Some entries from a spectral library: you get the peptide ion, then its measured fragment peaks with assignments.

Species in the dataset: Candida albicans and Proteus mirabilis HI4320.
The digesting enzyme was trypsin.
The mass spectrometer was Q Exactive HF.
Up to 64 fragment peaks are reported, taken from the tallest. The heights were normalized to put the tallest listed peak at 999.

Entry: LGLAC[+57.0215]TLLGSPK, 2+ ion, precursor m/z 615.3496
BEGIN PEAKS
[120.081, 999]
[129.102, 766] "y1-H2O"
[136.076, 584]
[143.118, 270] "a2"
[147.112, 464] "y1"
[155.082, 245]
[159.091, 539]
[162.409, 186]
[169.133, 281]
[171.112, 536] "b2"
[175.119, 448]
[185.129, 198]
[197.129, 191]
[215.141, 234]
[242.148, 212] "internal GLA"
[244.165, 628] "y2"
[302.837, 218]
[358.210, 408]
[370.203, 196] "y4-H2O"
[388.217, 316] "y4"
[715.430, 301] "y7"
[946.494, 285] "y9"
[1015.389, 223]
[1267.871, 243]
END PEAKS
Certainty: 99%

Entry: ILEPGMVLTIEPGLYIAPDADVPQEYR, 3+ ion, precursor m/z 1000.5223
BEGIN PEAKS
[136.076, 709] "imm. Y"
[143.118, 116]
[155.081, 370] "internal PG"
[172.108, 83]
[175.118, 187] "y1"
[187.144, 81]
[199.181, 263] "a2"
[209.092, 94]
[213.088, 280] "internal PD"
[226.119, 124] "internal PQ"
[227.175, 253] "b2"
[238.120, 74]
[240.169, 226]
[243.134, 62] "internal LE"
[249.160, 198] "internal LY-CO"
[268.166, 440] "internal PGL"
[277.155, 169] "internal LY"
[284.125, 150] "internal EPG"
[286.122, 186] "internal PGM"
[302.791, 61]
[321.155, 100] "y2-NH3"
[338.181, 295] "y2"
[351.202, 81]
[355.161, 141] "internal PQE"
[356.219, 77] "b3"
[357.194, 145]
[379.198, 102]
[385.191, 362] "internal PGMV"
[397.156, 82]
[399.151, 351] "internal PDAD"
[403.233, 169]
[431.227, 205] "internal PGLY"
[496.221, 140]
[498.279, 210]
[516.317, 63]
[542.263, 73]
[544.306, 69]
[581.310, 263]
[599.321, 99] "internal PGMVLT"
[611.350, 70]
[615.355, 63]
[641.333, 125] "b6"
[675.307, 144] "y5-NH3"
[692.335, 999] "y5"
[692.467, 66]
[694.390, 89]
[712.408, 89] "a7"
[740.399, 162] "b7"
[774.386, 77] "y6-NH3"
[791.406, 908] "y6"
[823.430, 91]
[841.444, 107]
[853.486, 77] "b8"
[906.424, 109] "y7"
[936.512, 112] "b9-H2O"
[954.532, 117] "b9"
[977.464, 444] "y8"
[979.486, 66]
[1092.496, 142] "y9"
[1189.550, 959] "y10"
[1196.631, 62]
[1260.588, 257] "y11"
[1373.665, 84] "y12"
[1374.662, 91] "y12 iso1"
END PEAKS
Certainty: 99%